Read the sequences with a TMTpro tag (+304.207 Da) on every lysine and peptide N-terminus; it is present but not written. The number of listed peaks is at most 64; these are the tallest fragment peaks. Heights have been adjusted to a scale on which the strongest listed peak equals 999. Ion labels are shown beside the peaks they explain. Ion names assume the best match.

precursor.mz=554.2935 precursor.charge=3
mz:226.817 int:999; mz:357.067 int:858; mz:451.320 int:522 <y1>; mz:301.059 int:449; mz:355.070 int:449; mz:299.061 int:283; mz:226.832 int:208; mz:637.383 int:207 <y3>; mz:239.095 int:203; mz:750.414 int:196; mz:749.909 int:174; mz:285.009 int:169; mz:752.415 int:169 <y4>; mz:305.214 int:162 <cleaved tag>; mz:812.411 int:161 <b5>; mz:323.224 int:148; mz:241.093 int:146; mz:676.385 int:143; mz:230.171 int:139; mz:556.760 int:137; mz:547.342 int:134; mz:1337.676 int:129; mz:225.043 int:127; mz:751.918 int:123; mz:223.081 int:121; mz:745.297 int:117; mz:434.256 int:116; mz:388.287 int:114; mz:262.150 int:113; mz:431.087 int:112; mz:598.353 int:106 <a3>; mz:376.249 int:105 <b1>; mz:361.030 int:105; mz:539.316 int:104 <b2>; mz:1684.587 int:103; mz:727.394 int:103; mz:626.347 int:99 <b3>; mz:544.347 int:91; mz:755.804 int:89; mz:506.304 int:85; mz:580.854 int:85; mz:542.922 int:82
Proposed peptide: AYSEGPDGEK
Reliability: 0.99
Modified residues: only the fixed ones
Matched intensity: 20%
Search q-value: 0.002
Protein's organism: Bdellovibrio bacteriovorus
Neutral mass: 1659.859 Da

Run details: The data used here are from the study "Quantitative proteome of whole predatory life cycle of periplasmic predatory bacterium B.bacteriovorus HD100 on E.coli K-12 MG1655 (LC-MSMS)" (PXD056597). The analysed material came from Bdellovibrio bacteriovorus HD100. The sample: strain: HD100 and K-12 MG1655; material: cell pellet; genotype: wild type; medium: Ca/HEPES buffer. Peptides were produced with trypsin as the protease. Recorded on Orbitrap Fusion Lumos.